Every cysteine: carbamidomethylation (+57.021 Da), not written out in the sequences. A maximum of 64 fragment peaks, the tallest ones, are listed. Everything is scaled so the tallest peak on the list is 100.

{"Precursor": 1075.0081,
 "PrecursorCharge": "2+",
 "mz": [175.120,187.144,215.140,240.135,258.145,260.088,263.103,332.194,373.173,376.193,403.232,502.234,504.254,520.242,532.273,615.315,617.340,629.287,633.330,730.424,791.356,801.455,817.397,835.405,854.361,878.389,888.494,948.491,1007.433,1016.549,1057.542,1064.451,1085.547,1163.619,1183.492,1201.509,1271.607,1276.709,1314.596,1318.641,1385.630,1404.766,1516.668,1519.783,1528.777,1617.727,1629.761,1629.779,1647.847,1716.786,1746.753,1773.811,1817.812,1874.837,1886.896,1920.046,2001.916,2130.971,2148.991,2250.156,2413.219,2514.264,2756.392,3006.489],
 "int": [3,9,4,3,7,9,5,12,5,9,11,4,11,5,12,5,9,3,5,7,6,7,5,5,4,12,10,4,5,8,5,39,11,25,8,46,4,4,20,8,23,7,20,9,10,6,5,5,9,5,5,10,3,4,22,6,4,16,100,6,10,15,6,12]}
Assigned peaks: 332.194 [y3]; 403.232 [y4]; 532.273 [y5]; 791.356 [y8]; 878.389 [y9]; 1007.433 [y10]; 1064.451 [y11]; 1201.509 [y12]; 1314.596 [y13]; 1385.630 [y14]; 1516.668 [y15]; 1629.761 [y16]; 1716.786 [y17]; 1773.811 [y18]; 1886.896 [y19]; 2001.916 [y20]; 263.103 [b2]; 376.193 [b3]; 520.242 [b5]; 633.330 [b6]; 835.405 [b8]; 948.491 [b9]; 1085.547 [b10]; 1271.607 [b12]; 1617.727 [b16]; 1746.753 [b17]; 1817.812 [b18]; 1874.837 [b19]; 258.145 [y2-17]; 629.287 [y6-18]; 1183.492 [y12-18]; 502.234 [b5-18]; 615.315 [b6-18]; 817.397 [b8-18]; 2148.991 [prec]; 260.088 [int(GSD)]; 373.173 [int(DLGS)]
Suggested sequence: FDLGSLMALHGESGSDEAGQK
Chance of being right: 90%
Calculated monoisotopic mass: 2147.9793 Da | Share of listed intensity explained: 67% | Bonds covered: 17 of 20 | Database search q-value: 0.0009 | Protein match: Small ribosomal subunit protein eS1 (RPS1, A0A8S8ZXF1) | Species: Sordaria macrospora | Observed mass: 2148.002 Da | Order not shown by the fragments: G14-D16, Q20-K21

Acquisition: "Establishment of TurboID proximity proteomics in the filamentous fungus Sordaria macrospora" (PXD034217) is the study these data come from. The analysed material came from Sordaria macrospora. The sample: material: mycelium; medium: Sordaria Westergaard's medium with 50 nM biotin and 40 mg/L arginine; time: 4 days growth; treatment: biotin boost 10 µM, 30 min; extract: biotin affinity purification (Strep-Tactin). The protein sample was treated with trypsin for digestion. Measurements were performed with Q Exactive HF as the instrument. Where isotope peaks gave a fragment's charge, it was converted to its singly charged m/z.